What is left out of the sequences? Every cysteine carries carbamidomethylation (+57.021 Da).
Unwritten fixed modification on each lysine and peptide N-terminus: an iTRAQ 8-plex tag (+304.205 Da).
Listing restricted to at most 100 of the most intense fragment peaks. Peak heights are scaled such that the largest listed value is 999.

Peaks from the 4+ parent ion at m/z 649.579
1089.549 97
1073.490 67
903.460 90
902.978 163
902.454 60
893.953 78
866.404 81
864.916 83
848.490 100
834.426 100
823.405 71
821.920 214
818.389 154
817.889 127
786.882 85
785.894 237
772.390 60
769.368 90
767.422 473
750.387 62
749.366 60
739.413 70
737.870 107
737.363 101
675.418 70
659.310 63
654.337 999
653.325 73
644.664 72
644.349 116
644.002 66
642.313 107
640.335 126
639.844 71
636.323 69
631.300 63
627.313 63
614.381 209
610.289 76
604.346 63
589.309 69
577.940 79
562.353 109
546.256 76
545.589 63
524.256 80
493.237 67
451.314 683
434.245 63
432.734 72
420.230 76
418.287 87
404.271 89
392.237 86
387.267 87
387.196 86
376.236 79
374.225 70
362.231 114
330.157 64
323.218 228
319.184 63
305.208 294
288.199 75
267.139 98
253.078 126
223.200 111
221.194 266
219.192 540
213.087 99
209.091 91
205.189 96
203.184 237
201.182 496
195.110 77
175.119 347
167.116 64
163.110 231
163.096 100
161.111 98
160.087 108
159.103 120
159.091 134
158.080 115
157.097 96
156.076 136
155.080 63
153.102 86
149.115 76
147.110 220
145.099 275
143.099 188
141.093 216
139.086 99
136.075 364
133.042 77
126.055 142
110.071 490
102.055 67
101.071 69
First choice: SFDIPPPPM(ox)DESNPHYK
Estimated confidence: 99%
Modified residues: oxidation on M9
Molecular formula: C103[13C]14H175N27[15N]2O35S
Share of listed intensity explained: 32%
Bonds covered: 8 of 16
Protein match: Phosphoglycerate mutase (C7M84_013057, A0A3R7LY50)
Taxon: Penaeus vannamei
Fragment assignments:
mz,ion
654.34,b3
451.31,y1
110.07,immonium H
767.42,b4
136.08,immonium Y
785.89,y11-CH4SO²⁺
614.38,y2
818.39,y11²⁺+i
817.89,y11²⁺
737.87,y10-CH4SO²⁺+i
737.36,y10-CH4SO²⁺
848.49,y4
769.37,y10²⁺
866.40,y12²⁺
577.94,y12³⁺
610.29,y13³⁺
636.32,b3-H2O
102.06,immonium E
545.59,y11³⁺

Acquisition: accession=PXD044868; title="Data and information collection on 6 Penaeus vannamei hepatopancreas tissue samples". The material is from Penaeus vannamei. Recorded for this sample: material: hepatopancreas; treatment: white spot syndrome virus infection; time: 12 h post infection. For digestion, trypsin was used. The peptides were measured on Q Exactive HF.